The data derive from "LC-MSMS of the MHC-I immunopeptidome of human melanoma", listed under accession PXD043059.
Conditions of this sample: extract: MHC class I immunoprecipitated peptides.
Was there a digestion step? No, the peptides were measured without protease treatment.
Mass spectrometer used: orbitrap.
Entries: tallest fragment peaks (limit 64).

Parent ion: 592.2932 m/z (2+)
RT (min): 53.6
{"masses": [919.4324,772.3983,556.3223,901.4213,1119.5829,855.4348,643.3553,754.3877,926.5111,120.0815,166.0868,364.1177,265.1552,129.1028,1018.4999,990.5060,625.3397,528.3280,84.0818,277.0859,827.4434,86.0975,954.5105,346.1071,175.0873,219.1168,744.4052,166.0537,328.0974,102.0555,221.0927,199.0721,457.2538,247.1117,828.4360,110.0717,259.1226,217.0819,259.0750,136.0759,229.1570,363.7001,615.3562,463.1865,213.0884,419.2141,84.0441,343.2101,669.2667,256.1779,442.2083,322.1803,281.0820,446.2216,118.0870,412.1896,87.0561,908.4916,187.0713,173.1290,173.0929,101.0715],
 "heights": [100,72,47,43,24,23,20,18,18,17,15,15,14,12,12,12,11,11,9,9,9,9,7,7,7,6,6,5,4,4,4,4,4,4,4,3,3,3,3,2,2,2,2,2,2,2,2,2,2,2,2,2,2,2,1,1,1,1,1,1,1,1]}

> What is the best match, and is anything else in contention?
RVSGGVSEM[Oxidation]VF, 99%

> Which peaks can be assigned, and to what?
mz,ion
919.4324,b9
772.3983,b8
556.3223,b6
901.4213,b9-H2O
855.4348,b9-CH4SO
643.3553,b7
754.3877,b8-H2O
120.0815,Imm-F
166.0868,y1
364.1177,int SEM[Oxidation]
265.1552,y2
1018.4999,b10
990.5060,a10
625.3397,b7-H2O
528.3280,a6
277.0859,int EM[Oxidation]
346.1071,int SEM[Oxidation]-H2O
219.1168,int M[Oxidation]V-CO
744.4052,a8
102.0555,Imm-E
199.0721,int SE-H2O
457.2538,b5
247.1117,int M[Oxidation]V
217.0819,int SE
259.0750,int EM[Oxidation]-H2O
615.3562,a7
463.1865,int VSEM[Oxidation]
84.0441,Imm-E-H2O
343.2101,b3
256.1779,b2
322.1803,b7^2
412.1896,y3

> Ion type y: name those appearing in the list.
y1, y2 and y3.

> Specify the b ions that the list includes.
b2, b3, b5, b6, b7, b8, b9 and b10.

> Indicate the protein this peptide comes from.
Receptor-type tyrosine-protein phosphatase zeta (PTPRZ1, P23471), residues 111 to 121.